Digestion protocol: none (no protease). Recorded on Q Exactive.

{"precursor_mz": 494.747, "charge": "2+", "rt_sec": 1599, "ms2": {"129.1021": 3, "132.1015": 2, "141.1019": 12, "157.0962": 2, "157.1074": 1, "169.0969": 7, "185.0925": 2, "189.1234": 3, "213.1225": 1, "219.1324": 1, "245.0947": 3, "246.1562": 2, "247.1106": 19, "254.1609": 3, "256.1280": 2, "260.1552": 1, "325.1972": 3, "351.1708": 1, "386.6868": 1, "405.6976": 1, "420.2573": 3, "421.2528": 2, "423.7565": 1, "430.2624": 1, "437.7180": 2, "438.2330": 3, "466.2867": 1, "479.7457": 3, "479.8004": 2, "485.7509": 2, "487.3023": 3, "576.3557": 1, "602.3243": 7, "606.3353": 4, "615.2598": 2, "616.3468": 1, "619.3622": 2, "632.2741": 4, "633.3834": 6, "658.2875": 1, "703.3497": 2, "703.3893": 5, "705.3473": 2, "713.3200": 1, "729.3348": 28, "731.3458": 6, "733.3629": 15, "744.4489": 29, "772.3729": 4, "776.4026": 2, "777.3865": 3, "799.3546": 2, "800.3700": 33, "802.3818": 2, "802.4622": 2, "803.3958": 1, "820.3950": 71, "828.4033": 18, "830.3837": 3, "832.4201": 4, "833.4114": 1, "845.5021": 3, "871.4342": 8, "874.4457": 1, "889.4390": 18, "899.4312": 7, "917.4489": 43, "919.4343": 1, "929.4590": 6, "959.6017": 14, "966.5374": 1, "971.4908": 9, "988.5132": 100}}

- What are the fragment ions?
  189.1234 [y2 +VA]; 487.3023 [y5 +RAA]; 602.3243 [y6 +D]; 733.3629 [y7 +M]; 820.3950 [y8 +S]; 917.4489 [y9 +P]; 169.0969 [b2 +AP]; 256.1280 [b3 +S]; 658.2875 [b6 +MDR]; 729.3348 [b7 +A]; 800.3700 [b8 +A]; 899.4312 [b9 +V]; 802.3818 [y8-H2O]; 141.1019 [a2]; 772.3729 [a8]; 157.0962 [int. PS-CO]; 185.0925 [int. PS]

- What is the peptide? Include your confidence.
  APSMDRAAVA
Chance of being right: 99%

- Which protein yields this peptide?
  Cytosolic 5'-nucleotidase 3A (NT5C3A, Q9H0P0), residues 3 to 12.

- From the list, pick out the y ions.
  y2, y5, y6, y7, y8 and y9.